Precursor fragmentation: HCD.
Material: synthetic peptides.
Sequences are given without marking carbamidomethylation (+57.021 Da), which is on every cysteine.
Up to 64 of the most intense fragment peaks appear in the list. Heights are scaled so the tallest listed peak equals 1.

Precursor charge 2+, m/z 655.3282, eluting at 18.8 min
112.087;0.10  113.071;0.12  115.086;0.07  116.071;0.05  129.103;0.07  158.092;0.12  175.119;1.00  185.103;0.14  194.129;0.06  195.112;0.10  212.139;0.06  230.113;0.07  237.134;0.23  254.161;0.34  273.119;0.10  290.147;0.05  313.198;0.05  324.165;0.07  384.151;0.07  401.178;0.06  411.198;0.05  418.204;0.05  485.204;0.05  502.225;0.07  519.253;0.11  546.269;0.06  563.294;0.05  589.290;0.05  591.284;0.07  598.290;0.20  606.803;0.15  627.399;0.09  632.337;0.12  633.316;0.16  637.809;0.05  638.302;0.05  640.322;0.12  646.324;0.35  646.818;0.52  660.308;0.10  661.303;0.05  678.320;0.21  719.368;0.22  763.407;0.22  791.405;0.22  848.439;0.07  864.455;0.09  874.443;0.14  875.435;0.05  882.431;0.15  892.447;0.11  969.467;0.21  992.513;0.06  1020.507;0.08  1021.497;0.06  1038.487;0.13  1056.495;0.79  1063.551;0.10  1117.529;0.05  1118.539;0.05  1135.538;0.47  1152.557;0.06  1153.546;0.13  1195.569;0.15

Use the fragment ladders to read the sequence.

Converting the precursor at m/z 655.3282 (2+) to neutral mass gives 1308.642 Da.

y series, C-terminal residue first, counted from water plus a proton (19.018):
y1 175.119: +156.101 = R
y2 290.147: +115.028 = D
y3 418.204: +128.057 = Q
y4 519.253: +101.049 = T
y5 632.337: +113.084 = L/I
y6 719.368: +87.031 = S
y7 882.431: +163.063 = Y
y8 969.467: +87.036 = S
y9 1056.495: +87.028 = S
Remainder from the last y ion to MH+: 253.15 = a mass that would fit P + R

b ladder as read from the N-terminus, with a proton (1.007) as the base:
b2 254.161: +253.154 = a mass that would fit P + R
b(n) 591.284: +337.123 = unidentified residues
b(n) 678.320: +87.036 = S
b(n) 791.405: +113.085 = L/I
b(n) 892.447: +101.042 = T
b(n) 1020.507: +128.060 = Q
b(n) 1135.538: +115.031 = D
Gap from the last b ion to MH+ - H2O: 156.10 = R

That gives [gap 253.154]SSYSLTQDR; these steps do not settle the rest. Any L could be I.

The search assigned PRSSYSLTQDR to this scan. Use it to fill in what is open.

253.154: PR, 253.154 by calculation
Whole peptide: calculated 1308.642 Da, measured 1308.642.

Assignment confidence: high
Peaks accounted for: y(1) 175.12, y(9) 1056.50, precursor-NH3++ 646.82, b(10) 1135.54, precursor-H2O++ 646.32, b(2) 254.16, b(2)-NH3 237.13, a(7) 763.41, y(6) 719.37, b(7) 791.41, y(8) 969.47, b(6) 678.32, y(10)-NH3++ 598.29, y(7) 882.43, y(10)-NH3 1195.57, y(10)++ 606.80, b(8)-H2O 874.44, y(9)-H2O 1038.49, y(1)-NH3 158.09, y(5) 632.34, y(4) 519.25, b(8) 892.45, b(6)-H2O 660.31, imm R-NH3 112.09, y(2)-NH3 273.12, a(8) 864.46, b(9) 1020.51, internal-TQ 230.11, y(4)-NH3 502.23, b(3)-NH3 324.17, b(5) 591.28, y(3)-NH3 401.18, a(9) 992.51, y(2) 290.15, b(10)-H2O 13C 1118.54, b(4)-NH3 411.20, a(5) 563.29, y(3) 418.20, a(3) 313.20, b(10)-H2O 1117.53